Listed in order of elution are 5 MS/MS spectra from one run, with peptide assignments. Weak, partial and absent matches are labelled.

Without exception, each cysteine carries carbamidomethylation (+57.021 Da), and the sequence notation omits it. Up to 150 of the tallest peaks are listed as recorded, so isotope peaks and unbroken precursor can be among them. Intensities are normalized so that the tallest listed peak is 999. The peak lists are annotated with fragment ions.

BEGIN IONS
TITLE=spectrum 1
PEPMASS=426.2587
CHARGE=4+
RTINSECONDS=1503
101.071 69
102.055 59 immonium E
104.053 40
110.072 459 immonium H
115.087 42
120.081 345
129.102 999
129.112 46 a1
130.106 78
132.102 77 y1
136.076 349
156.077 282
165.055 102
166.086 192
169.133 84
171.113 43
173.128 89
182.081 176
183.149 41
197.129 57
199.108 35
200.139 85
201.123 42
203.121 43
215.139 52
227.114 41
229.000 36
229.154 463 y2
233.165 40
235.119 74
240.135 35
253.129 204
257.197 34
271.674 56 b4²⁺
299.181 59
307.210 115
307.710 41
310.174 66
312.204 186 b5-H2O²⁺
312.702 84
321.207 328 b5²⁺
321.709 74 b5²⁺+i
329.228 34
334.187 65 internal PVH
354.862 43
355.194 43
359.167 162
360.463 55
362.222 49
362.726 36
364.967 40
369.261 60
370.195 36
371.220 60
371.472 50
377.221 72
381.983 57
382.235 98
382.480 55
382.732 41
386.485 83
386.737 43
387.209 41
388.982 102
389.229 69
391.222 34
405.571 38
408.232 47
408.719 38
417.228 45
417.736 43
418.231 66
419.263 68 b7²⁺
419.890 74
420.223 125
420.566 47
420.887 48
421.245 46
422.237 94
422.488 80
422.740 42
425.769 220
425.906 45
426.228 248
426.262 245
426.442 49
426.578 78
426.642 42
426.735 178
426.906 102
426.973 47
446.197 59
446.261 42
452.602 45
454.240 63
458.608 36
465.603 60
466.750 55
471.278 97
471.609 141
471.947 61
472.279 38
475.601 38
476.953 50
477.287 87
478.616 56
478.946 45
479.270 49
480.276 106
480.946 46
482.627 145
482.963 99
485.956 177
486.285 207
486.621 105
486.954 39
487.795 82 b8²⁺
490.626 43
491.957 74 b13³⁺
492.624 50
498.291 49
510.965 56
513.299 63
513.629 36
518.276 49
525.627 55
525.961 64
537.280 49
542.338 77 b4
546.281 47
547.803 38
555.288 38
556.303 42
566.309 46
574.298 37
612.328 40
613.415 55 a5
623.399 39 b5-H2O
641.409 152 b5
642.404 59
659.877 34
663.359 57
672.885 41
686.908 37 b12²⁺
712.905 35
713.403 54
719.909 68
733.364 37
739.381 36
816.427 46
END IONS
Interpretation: RKEKVPVHKVGNTPL
Chance of being right: 0.90
Lower-ranked matches: none
PTMs: none
Bond coverage: 7 of 14
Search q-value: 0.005

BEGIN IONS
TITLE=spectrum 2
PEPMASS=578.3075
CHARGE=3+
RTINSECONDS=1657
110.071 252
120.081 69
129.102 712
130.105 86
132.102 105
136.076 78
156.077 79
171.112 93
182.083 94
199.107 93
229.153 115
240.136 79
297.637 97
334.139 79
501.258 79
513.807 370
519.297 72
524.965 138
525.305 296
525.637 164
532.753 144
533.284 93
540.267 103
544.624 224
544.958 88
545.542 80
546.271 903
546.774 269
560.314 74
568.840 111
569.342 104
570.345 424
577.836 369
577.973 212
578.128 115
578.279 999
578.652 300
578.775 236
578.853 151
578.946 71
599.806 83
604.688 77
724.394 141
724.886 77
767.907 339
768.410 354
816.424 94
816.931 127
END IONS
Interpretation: no peptide assigned

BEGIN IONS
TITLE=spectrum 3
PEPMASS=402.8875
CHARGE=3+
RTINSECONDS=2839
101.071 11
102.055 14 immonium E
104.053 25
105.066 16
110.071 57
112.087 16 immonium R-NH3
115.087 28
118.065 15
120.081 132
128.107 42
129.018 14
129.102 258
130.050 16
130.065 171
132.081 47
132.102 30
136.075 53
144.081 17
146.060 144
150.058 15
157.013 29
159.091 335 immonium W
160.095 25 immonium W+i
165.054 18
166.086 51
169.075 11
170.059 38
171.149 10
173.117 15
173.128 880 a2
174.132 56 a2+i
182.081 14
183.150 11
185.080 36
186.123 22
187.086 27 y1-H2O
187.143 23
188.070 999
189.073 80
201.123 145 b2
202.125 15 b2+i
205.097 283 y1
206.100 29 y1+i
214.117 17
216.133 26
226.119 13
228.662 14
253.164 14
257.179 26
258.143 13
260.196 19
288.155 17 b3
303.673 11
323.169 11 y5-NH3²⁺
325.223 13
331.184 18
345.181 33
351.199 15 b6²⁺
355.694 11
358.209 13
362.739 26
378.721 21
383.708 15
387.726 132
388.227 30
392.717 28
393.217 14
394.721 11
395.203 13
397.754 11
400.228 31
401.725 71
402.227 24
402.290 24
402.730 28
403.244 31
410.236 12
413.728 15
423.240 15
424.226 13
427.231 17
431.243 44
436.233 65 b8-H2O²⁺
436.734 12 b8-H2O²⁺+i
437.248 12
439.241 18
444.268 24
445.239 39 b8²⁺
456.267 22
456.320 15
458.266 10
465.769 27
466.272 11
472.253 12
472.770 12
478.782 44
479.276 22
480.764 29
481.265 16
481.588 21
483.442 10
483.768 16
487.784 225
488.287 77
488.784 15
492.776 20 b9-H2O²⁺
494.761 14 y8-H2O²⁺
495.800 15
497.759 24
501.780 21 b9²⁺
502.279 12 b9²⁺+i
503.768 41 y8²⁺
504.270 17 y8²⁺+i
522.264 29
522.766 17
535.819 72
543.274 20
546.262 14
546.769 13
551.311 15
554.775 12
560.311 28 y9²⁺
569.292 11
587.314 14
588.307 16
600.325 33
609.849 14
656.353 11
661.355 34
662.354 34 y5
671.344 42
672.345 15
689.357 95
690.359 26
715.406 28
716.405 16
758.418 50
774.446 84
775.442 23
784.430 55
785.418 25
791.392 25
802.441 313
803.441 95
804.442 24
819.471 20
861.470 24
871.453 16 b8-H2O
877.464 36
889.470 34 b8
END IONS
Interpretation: SISKERSTLW
Chance of being right: 0.98
Lower-ranked matches: none
PTMs: none
Bond coverage: 7 of 9
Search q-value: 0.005

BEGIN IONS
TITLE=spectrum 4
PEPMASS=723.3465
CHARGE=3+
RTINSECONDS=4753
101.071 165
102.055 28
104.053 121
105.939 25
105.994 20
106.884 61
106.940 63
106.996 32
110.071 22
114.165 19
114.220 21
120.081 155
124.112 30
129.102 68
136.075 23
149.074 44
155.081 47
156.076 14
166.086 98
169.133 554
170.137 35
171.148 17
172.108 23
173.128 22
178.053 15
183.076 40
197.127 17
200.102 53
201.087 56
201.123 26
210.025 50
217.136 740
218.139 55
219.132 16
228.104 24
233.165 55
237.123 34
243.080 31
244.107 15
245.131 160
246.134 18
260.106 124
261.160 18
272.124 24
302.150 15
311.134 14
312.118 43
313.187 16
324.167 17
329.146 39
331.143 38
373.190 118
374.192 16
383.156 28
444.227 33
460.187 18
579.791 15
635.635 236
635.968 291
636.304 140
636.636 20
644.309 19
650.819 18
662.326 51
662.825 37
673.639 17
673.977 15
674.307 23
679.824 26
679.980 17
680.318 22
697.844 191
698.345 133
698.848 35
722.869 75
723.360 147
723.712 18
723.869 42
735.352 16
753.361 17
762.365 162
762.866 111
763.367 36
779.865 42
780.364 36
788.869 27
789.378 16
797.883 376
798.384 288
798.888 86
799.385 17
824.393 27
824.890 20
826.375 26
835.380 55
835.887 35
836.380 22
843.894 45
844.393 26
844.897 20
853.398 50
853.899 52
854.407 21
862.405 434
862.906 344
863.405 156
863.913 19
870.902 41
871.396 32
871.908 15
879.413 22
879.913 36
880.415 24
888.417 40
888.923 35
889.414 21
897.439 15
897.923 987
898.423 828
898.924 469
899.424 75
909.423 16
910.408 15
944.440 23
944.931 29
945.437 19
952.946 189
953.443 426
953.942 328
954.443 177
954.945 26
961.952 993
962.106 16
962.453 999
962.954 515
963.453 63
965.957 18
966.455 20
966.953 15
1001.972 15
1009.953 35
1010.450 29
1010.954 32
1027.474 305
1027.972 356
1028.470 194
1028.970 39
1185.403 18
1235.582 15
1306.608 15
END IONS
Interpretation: unassigned

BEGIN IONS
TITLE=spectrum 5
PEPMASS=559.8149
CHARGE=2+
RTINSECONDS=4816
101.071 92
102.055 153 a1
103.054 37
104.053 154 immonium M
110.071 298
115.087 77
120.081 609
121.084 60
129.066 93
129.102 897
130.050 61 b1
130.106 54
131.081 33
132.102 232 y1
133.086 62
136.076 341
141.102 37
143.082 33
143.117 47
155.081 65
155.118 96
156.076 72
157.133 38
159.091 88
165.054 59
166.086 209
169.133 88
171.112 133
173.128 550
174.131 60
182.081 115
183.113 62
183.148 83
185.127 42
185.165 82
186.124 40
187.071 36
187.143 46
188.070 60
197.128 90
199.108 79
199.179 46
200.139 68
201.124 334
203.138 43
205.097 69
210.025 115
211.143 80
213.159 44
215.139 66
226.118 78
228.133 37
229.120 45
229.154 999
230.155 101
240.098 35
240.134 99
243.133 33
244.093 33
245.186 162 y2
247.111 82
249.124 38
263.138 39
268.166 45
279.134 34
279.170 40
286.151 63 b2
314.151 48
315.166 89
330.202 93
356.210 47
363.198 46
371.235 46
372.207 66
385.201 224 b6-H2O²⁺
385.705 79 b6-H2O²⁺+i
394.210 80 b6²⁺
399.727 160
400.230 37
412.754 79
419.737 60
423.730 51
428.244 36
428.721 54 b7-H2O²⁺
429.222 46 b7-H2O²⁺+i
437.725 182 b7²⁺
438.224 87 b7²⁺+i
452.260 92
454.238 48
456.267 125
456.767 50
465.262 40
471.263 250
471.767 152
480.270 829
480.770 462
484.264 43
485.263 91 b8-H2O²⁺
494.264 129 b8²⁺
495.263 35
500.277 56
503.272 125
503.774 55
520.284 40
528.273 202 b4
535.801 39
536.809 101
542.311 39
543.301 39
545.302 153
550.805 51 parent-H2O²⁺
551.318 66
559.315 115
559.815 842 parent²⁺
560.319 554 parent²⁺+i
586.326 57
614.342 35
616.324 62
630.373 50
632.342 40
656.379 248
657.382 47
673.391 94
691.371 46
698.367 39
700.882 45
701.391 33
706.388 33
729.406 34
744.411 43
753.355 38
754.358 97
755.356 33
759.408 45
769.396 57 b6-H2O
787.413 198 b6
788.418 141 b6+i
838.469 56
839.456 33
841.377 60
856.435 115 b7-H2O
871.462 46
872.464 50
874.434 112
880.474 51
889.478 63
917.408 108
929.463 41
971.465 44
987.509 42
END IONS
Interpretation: [Acetyl]-SRIEKMSIL
Chance of being right: 0.95
Lower-ranked matches: none
PTMs: acetylation on the N-terminus
Bond coverage: 6 of 8
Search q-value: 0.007

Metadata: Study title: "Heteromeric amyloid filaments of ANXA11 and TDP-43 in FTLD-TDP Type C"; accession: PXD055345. Sample source (organism): Homo sapiens. Sample conditions: material: prefrontal cortex, sarkosyl-insoluble filament extract; clinical group: FTLD-TDP type C; extract: sarkosyl-insoluble, chymotrypsin digest; fraction: 4. Enzyme: chymotrypsin. Mass spectrometer: Q Exactive Plus. Fragmentation method: HCD.